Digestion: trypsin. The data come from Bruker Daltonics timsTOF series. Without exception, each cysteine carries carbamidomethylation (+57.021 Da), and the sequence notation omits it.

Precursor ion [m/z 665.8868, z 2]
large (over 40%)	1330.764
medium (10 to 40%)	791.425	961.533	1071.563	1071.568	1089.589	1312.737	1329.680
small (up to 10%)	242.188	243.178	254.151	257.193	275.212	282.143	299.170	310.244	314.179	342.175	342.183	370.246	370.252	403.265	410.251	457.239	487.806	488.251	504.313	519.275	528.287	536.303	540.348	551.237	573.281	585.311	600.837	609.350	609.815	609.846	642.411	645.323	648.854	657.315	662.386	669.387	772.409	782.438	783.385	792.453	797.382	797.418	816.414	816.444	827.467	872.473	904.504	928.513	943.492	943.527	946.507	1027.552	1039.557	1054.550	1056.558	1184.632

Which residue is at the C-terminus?
K = lysine.

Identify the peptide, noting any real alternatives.
LKQGIESATQKK
Est. probability: 99%

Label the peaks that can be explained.
ion	m/z
prec	1330.764
y10	1089.589
y9	961.533
y7	791.425
y10-H2O	1071.568
y8	904.504
y6	662.386
y11++	609.350
b3	370.246
y10-H2O++	536.303
b5	540.348
b2	242.188
y11-NH3++	600.837
y4	504.313
y3	403.265
b10	1056.558
b10-NH3	1039.557
b9	928.513
internal-QGI	299.170
b6	669.387
y9-H2O	943.527
b8	827.467
y2	275.212

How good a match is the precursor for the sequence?
The theoretical value, m/z 665.8881, yields a relative error of -1.9 ppm.